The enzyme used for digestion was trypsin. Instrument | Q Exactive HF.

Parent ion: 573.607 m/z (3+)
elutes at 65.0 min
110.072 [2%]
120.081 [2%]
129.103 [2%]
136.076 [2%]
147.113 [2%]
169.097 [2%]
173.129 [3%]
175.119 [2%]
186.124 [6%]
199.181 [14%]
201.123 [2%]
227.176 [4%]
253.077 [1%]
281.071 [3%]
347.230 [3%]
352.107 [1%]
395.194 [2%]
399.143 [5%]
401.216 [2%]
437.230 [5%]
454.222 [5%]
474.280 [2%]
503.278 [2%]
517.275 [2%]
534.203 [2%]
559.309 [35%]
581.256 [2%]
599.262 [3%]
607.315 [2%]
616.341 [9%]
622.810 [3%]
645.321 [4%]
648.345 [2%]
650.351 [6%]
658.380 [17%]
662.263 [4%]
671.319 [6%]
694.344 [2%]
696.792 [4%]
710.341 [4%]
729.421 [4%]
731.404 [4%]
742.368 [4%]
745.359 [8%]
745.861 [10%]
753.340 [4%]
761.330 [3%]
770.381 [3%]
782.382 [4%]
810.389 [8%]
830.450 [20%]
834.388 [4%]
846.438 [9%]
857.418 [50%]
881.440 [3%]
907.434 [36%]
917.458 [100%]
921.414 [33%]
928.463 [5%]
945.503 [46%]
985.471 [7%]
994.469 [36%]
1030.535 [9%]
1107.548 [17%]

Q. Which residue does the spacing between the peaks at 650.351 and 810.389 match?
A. The spacing of 160.038 matches cysteine (C) with carbamidomethylation, whose residue mass is 160.031.

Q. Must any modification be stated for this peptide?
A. Yes, report carbamidomethylation on C4 and carbamidomethylation on C9.

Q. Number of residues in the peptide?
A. The peptide is 14 residues long.

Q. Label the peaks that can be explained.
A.
m/z 147.113: y_1+ +K
m/z 503.278: y_4+ +EQV
m/z 650.351: y_5+ +F
m/z 810.389: y_6+ +C(+57.02)
m/z 907.434: y_7+ +P
m/z 454.222: y_7++
m/z 994.469: y_8+ +S
m/z 1107.548: y_9+ +L
m/z 622.810: y_10++ +H
m/z 753.340: y_12++ +TC(+57.02)
m/z 129.103: y_1-H2O+
m/z 186.124: a_2+
m/z 399.143: TC(+57.02)H internal
m/z 534.203: PC(+57.02)FE internal
m/z 662.263: PC(+57.02)FEQ internal
m/z 761.330: PC(+57.02)FEQV internal
m/z 110.072: Imm-H
m/z 120.081: Imm-F

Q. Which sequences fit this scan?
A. NVTC(+57.02)HLSPC(+57.02)FEQVK
Certainty: 0.99
Could also be: n/a

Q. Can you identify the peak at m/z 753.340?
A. The identity of the m/z 753.340 peak is y_12++: the last 12 residues (TCHLSPCFEQVK), charge 2+.

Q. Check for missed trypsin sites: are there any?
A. No, none.

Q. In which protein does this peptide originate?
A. Small ribosomal subunit protein uS17 (BN1205_067990, B9PMU7, Toxoplasma gondii), residues 108 to 121.